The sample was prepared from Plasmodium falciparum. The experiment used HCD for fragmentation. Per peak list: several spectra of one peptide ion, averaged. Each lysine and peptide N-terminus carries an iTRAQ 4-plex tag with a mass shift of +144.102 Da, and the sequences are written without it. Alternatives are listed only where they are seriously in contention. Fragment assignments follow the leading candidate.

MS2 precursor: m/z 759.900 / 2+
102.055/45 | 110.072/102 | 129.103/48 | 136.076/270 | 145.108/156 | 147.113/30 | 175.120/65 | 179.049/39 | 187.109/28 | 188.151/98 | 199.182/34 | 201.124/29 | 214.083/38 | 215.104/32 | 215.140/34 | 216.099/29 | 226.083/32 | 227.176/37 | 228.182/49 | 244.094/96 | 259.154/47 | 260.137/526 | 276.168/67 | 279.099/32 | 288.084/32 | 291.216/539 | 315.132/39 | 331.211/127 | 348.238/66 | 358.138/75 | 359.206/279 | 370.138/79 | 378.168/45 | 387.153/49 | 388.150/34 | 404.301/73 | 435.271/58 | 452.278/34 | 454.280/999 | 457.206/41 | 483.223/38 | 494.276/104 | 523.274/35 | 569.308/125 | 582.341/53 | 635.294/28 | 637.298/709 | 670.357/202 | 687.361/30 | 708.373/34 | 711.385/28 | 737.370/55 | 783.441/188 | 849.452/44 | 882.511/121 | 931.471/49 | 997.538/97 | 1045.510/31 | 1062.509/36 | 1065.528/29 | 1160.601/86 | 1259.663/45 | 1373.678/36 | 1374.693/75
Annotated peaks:
mz,ion
291.216,y1
454.280,y2
569.308,y3
670.357,y4
783.441,y5
882.511,y6
997.538,y7
1160.601,y8
1259.663,y9
260.137,b1
359.206,b2
637.298,b4
849.452,b6
1065.528,b8
331.211,a2
494.276,a3
187.109,internal DV-CO
215.104,internal DV
215.140,internal LT
279.099,internal YD
378.168,internal VYD
136.076,imm(Y)
145.108,tag ion
Possible peptides:
  DVYDVLTDYK, 99%
Mods: only the fixed ones; Chemical formula: C64[13C]6H107N13[15N]2O22; Theoretical neutral mass: 1517.7857 Da; Explained intensity: 71%; Backbone bonds with an ion: 9 of 9; Order taken from the database: none